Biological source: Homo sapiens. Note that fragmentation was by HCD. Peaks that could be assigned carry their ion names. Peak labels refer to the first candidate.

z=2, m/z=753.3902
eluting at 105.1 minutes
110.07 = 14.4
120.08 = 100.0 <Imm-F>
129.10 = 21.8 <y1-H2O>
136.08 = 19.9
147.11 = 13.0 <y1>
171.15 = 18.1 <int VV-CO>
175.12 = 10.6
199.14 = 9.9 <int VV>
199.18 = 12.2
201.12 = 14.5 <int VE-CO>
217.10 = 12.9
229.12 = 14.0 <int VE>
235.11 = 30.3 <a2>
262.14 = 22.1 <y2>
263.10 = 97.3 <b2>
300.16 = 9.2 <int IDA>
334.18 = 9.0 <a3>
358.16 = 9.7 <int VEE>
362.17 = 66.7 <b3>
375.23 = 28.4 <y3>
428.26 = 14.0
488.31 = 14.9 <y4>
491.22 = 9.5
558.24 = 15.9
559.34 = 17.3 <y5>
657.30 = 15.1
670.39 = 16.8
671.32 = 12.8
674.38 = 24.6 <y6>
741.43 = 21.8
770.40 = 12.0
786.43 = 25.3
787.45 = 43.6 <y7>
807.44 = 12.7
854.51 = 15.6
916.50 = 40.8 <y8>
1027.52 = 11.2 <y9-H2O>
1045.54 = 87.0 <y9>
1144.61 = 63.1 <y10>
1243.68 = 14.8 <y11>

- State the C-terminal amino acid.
  Lysine, symbol K.

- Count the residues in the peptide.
  Its length is 13 residues.

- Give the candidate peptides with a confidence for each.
  FDVVEEIDAIIDK
Chance of being right: 99%